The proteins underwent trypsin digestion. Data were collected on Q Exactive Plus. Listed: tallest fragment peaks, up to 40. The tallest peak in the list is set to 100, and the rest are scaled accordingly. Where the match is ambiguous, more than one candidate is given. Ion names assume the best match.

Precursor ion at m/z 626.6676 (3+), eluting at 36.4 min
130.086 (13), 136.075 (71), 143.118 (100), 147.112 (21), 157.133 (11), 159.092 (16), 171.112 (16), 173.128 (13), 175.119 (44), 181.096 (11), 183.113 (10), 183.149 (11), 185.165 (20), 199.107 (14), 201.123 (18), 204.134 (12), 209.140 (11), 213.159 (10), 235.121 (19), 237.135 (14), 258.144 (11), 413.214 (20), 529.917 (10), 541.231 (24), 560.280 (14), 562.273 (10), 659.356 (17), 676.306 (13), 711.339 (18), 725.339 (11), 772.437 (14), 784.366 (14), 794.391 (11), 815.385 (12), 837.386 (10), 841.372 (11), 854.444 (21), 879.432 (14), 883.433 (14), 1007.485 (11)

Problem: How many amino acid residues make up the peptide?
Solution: Residue count: 16.

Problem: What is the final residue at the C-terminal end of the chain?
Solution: K, lysine.

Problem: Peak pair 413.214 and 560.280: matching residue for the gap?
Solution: Taking the difference yields 147.066, in agreement with phenylalanine (F), residue mass 147.068.

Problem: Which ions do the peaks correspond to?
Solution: y1 +K = 147.11; y3 +HE = 413.21; y4 +F = 560.28; y5 +V = 659.36; y6 +I = 772.44; y15^2+ = 854.44; b1 +(cam)-I = 171.11; b6 = 711.34; b8 +PA = 879.43; b9 +Q = 1007.49; y1-17 = 130.09; y2-18 = 258.14; a1 = 143.12

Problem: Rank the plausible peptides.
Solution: (cam)-IPGRDDPAQVIVFHEK - 90%